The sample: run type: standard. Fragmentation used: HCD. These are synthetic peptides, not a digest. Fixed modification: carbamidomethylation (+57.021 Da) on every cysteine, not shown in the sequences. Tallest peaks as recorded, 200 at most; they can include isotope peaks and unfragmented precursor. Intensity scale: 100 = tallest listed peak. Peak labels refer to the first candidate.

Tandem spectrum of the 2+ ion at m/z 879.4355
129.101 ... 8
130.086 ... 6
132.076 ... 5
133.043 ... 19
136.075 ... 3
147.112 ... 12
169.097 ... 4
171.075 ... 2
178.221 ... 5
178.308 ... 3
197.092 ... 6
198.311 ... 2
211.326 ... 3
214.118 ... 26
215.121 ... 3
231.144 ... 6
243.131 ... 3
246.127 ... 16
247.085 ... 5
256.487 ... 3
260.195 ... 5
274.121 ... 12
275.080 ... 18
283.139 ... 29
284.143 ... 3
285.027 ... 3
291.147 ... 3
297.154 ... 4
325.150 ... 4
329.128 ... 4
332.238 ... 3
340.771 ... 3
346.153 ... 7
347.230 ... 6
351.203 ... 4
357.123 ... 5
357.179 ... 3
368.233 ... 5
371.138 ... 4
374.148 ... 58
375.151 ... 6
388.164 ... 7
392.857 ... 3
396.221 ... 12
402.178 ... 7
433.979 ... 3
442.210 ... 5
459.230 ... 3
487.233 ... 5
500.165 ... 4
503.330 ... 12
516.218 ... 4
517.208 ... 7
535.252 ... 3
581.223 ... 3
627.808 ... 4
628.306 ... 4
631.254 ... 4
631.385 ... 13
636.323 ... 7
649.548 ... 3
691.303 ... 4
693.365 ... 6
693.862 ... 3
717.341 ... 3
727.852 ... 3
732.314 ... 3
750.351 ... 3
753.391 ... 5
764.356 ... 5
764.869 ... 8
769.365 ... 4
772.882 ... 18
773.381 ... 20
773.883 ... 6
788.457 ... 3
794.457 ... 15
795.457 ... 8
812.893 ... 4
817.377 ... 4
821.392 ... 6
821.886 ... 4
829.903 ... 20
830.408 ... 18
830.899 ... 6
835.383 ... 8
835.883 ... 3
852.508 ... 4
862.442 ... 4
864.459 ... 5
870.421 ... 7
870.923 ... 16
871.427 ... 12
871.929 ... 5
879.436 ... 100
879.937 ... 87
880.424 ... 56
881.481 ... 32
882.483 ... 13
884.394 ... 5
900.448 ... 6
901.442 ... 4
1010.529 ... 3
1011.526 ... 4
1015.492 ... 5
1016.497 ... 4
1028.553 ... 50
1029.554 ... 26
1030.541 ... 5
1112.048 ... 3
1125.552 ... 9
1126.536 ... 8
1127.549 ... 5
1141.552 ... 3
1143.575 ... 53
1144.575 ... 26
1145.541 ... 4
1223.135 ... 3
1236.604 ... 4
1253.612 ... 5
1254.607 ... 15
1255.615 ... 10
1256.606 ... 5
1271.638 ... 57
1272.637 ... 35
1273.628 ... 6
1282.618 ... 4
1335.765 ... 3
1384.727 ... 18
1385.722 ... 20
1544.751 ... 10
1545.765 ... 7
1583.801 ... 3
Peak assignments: y1 +K = 147.11; y2 +L = 260.20; y3 +S = 347.23; y4 +R = 503.33; y5 +Q = 631.39; y6 +Y = 794.46; y7 +S = 881.48; y8 +F = 1028.55; y9 +D = 1143.58; y10 +Q = 1271.64; y10²⁺ = 636.32; y11 +L = 1384.73; y12 +C = 1544.75; y12²⁺ = 772.88; y13²⁺ +N = 829.90; b2 +VN = 214.12; b3 +C = 374.15; b4 +L = 487.23; y1-H2O = 129.10; y1-NH3 = 130.09; y7-NH3 = 864.46; y8-H2O = 1010.53; y8-NH3 = 1011.53; y9-H2O = 1125.55; y9-NH3 = 1126.54; y10-H2O = 1253.61; y10-NH3 = 1254.61; y10-NH3²⁺ = 627.81; y12-NH3²⁺ = 764.36; y13-NH3²⁺ = 821.39; b2-NH3 = 197.09; b3-NH3 = 357.12; a3 = 346.15; precursor-H2O²⁺ = 870.42; precursor-NH3²⁺ = 870.92; precursor²⁺ = 879.44; internal CL-CO = 246.13; internal NC-CO = 247.09; internal CL = 274.12; internal NC = 275.08; internal LQD = 357.18; internal NCL = 388.16; internal CLQ = 402.18; internal CLQD = 517.21; C(cam) immonium = 133.04; Y immonium = 136.08; b2 13C = 215.12; b3 13C = 375.15; y10-NH3²⁺ 13C = 628.31; y12²⁺ 13C = 773.38; y12²⁺ 13C2 = 773.88; y6 13C = 795.46; y13²⁺ 13C = 830.41; precursor-NH3²⁺ 13C = 871.43; precursor-NH3²⁺ 13C2 = 871.93; precursor²⁺ 13C = 879.94; y7 13C = 882.48; y8 13C = 1029.55; y9-NH3 13C = 1127.55; y9 13C = 1144.58; y10-NH3 13C = 1255.62; y10 13C = 1272.64; y11 13C = 1385.72; y12 13C = 1545.77
Interpretation: VNCLQDFSYQRSLK
Posterior probability: 99%
Mods: only the fixed ones
Elemental formula: C76H120N22O24S
Error: -0.1 ppm
Share of listed intensity explained: 74%
Neutral mass: 1756.856 Da